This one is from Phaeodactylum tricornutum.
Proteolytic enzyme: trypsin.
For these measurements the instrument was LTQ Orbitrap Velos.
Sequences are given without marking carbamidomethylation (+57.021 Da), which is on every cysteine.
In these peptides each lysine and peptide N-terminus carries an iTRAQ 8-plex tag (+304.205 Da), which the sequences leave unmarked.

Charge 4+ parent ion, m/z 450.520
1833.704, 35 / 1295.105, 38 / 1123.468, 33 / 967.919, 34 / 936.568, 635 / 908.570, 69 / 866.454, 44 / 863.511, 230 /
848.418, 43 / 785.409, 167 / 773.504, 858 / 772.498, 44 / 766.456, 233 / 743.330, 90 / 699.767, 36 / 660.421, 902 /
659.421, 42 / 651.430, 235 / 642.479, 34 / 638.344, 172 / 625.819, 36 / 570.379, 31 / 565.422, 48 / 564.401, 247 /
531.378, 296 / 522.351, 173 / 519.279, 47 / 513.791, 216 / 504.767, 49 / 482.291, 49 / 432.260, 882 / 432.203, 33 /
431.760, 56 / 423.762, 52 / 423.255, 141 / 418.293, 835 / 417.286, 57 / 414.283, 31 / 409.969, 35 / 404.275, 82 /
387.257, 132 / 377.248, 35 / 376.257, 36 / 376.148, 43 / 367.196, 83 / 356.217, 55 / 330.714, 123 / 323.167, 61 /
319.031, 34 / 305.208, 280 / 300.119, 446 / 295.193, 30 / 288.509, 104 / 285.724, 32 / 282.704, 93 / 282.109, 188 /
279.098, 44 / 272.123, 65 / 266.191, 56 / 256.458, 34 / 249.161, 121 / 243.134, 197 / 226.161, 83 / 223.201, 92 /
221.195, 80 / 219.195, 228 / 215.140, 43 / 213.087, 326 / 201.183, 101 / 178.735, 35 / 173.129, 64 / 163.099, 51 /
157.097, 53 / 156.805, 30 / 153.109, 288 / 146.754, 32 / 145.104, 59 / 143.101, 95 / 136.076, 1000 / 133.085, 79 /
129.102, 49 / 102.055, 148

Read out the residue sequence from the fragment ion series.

The neutral mass of the precursor (m/z 450.520, 4+) is 1798.051 Da.

y ladder (C-terminus first), start = water + proton (19.018):
y2 564.401: +545.383 = tentatively K(+304.21) + L/I, order unknown
y3 651.430: +87.029 = S
y4 766.456: +115.026 = D
y5 863.511: +97.055 = P
Gap from the last y ion to MH+: 935.55 = a gap, left open

b series, read from the N-terminus, beginning at a proton (1.007):
b1 418.293: +417.286 = L/I with the terminal +304.21
b2 531.378: +113.085 = L/I
b3 660.421: +129.043 = E
b4 773.504: +113.083 = L/I
b5 936.568: +163.064 = Y

Combined: LLELYPDS[545.383]. These steps give only the mass of each gap. Mass does not tell L from I, so L stands for either.

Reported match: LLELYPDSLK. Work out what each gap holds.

545.383 Da is LK(itraq8), whose residues add up to 545.384.
The peptide's calculated mass is 1798.070 Da.

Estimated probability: 0.90
Assignments: y1²⁺ 226.16; y2 564.40; y2²⁺ 282.70; y3 651.43; y4 766.46; y5 863.51; y5²⁺ 432.26; y6²⁺ 513.79; b1 418.29; b2 531.38; b3 660.42; b4 773.50; b5 936.57; y5-H2O²⁺ 423.26; a5 908.57; int PD 213.09; int LE-CO 215.14; int LE 243.13; int PDS-H2O 282.11; int PDS 300.12; int LEL 356.22; int YPD 376.15; int LELY 519.28; immonium E 102.06; immonium Y 136.08